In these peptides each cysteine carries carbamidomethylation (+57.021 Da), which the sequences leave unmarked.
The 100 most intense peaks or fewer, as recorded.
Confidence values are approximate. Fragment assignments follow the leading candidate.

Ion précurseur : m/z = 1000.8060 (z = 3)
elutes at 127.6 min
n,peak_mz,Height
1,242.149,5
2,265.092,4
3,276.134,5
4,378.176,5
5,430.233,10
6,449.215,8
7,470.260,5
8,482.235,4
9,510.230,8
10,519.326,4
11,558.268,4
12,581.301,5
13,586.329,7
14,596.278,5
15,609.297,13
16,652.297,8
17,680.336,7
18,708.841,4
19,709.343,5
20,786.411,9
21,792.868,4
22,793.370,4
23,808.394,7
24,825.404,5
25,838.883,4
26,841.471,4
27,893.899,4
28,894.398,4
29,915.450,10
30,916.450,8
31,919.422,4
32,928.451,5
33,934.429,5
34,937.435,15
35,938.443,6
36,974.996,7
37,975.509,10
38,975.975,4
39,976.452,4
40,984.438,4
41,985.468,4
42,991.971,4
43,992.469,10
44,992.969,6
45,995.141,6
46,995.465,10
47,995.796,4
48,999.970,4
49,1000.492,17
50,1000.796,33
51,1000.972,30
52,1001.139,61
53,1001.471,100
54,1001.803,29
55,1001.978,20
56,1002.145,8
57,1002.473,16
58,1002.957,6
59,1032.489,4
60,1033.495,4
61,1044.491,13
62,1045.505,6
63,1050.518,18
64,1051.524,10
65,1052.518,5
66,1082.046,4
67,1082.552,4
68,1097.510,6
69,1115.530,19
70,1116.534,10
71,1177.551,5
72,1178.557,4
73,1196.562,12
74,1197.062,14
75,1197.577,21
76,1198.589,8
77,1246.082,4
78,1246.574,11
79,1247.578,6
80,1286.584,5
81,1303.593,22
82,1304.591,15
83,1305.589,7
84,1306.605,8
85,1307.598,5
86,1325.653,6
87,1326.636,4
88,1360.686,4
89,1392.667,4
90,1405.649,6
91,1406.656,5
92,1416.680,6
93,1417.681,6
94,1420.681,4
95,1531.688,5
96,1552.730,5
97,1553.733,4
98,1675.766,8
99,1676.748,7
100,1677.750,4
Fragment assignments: 276.134 -> internal FQ, 430.233 -> y4, 482.235 -> a5, 510.230 -> b5, 558.268 -> y10^2+, 581.301 -> a6, 586.329 -> y5, 609.297 -> b6, 652.297 -> y12^2+, 680.336 -> b7, 708.841 -> y13^2+, 709.343 -> y13^2+ M+1, 786.411 -> y7, 792.868 -> b15^2+, 793.370 -> b15^2+ M+1, 808.394 -> b8, 893.899 -> y17-17^2+, 894.398 -> y17-17^2+ M+1, 915.450 -> y8, 916.450 -> y8 M+1, 919.422 -> b9-18, 934.429 -> b18-18^2+, 937.435 -> b9, 938.443 -> b9 M+1, 995.141 -> parent-17^3+, 1032.489 -> y19^2+, 1044.491 -> y9, 1050.518 -> b10, 1051.524 -> b10 M+1, 1052.518 -> b10 M+2, 1097.510 -> y10-18, 1115.530 -> y10, 1116.534 -> y10 M+1, 1196.562 -> y22^2+, 1197.062 -> y22^2+ M+1, 1246.082 -> y23^2+, 1246.574 -> y11, 1247.578 -> y11 M+1, 1286.584 -> y12-17, 1303.593 -> y12, 1304.591 -> y12 M+1, 1305.589 -> y12 M+2, 1325.653 -> b12, 1416.680 -> y13, 1417.681 -> y13 M+1, 1531.688 -> y14, 1675.766 -> y16
Plausible peptides:
1. SIGDHVAQELFQGSDLGMAEEAERPGEK: 0.99
Formula: C126H198N36O47S | Calculated mass: 2999.3931 Da | Mass error: +1.0 ppm | Intensity explained: 40% | Bond coverage: 17 of 27 | Protein: Sentrin-specific protease 3 (SENP3, Q9H4L4) | Position in protein: 275-302 | Order taken from the database: S1-H5, F11-Q12, G13-S14, A22-E23, P25-K28

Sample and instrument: Sampled organism(s): Homo sapiens. Conditions of this sample: strain: K562; treatment: none (nuclear proteome); extract: nuclear extract, FASP digest; method: label-free, SAX fractionation; fraction: SAX pH 3. Fragmentation technique: HCD.